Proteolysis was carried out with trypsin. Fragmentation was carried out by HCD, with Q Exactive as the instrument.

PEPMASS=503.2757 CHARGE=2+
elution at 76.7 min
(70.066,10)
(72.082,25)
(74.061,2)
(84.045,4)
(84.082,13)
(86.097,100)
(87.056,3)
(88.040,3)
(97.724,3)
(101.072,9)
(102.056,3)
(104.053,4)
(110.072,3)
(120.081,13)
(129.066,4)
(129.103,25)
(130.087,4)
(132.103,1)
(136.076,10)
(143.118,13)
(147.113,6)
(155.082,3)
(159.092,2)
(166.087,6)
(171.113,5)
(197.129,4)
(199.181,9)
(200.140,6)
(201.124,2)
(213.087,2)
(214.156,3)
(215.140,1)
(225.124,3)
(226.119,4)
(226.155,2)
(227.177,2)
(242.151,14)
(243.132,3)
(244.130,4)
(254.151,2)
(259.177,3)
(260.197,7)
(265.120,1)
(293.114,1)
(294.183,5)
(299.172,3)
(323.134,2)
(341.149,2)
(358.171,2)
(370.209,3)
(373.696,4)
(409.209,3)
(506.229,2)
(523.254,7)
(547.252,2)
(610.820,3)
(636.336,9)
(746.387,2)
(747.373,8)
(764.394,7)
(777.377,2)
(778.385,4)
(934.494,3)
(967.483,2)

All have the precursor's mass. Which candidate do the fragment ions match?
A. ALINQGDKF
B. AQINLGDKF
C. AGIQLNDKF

Candidate C.

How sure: confident
What each peak is: 166.09 y1, 294.18 y2, 409.21 y3, 523.25 y4, 636.34 y5, 764.39 y6, 934.49 y8, 129.07 b2, 242.15 b3, 370.21 b4, 506.23 y4-NH3, 746.39 y6-H2O, 747.37 y6-NH3, 373.70 y6-H2O^2, 101.07 a2, 214.16 a3, 143.12 internal GI-CO, 171.11 internal GI, 244.13 internal DK, 299.17 internal GIQ, 358.17 internal NDK, 84.05 imm(Q-NH3), 84.08 imm(K-NH3), 86.10 imm(L/I), 87.06 imm(N), 88.04 imm(D), 120.08 imm(F)